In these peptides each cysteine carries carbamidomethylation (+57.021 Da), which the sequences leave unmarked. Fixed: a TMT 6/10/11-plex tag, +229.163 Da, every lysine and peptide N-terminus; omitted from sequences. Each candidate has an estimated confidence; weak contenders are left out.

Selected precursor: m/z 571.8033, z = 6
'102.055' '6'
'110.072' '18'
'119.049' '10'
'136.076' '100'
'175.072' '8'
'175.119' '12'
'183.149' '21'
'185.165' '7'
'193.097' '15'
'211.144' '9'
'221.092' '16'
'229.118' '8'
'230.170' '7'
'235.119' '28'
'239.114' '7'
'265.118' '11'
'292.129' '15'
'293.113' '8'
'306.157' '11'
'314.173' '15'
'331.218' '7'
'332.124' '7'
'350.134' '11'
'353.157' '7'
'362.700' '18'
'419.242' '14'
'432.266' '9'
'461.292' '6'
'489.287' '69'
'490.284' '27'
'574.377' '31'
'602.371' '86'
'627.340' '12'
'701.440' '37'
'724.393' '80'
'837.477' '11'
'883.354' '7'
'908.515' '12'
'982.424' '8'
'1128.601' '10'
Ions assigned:
* 175.119 = y1 +R
* 306.157 = y2 +M
* 419.242 = y3 +I
* 490.284 = y4 +A
* 627.340 = y5 +H
* 314.173 = y5^2
* 724.393 = y6 +P
* 362.700 = y6^2
* 837.477 = y7 +L
* 908.515 = y8 +A
* 1128.601 = y10 +GY
* 331.218 = b1 +T
* 432.266 = b2 +T
* 489.287 = b3 +G
* 602.371 = b4 +I
* 701.440 = b5 +V
* 461.292 = a3
* 574.377 = a4
* 183.149 = int(PI-CO)
* 193.097 = int(GY-CO)
* 211.144 = int(PI)
* 221.092 = int(GY)
* 229.118 = int(LD)
* 235.119 = int(PH)
* 239.114 = int(TH)
* 265.118 = int(YE-CO)
* 292.129 = int(GYA)
* 293.113 = int(YE)
* 332.124 = int(YEG-H2O)
* 350.134 = int(YEG)
* 353.157 = int(THN)
* 102.055 = E immonium
* 110.072 = H immonium
* 136.076 = Y immonium
* 230.170 = intact tag
Call: TTGIVLDSGDGVTHNVPIYEGYALPHAIMR
Assignment confidence: strong
Alternatives: none in contention
PTMs: only the fixed ones; Calculated monoisotopic mass: 3424.7652 Da; Precursor mass error: +3.2 ppm; Bond coverage: 14 of 29; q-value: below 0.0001; Precursor neutral mass: 3424.776 Da; Order not shown by the fragments: L6-E20, G21-Y22

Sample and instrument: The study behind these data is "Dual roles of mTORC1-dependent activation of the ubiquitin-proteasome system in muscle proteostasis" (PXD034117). The sample derives from Mus musculus. Sample details: material: skeletal muscle. Protein digestion was performed with trypsin. Tandem mass spectra were obtained on Q Exactive HF.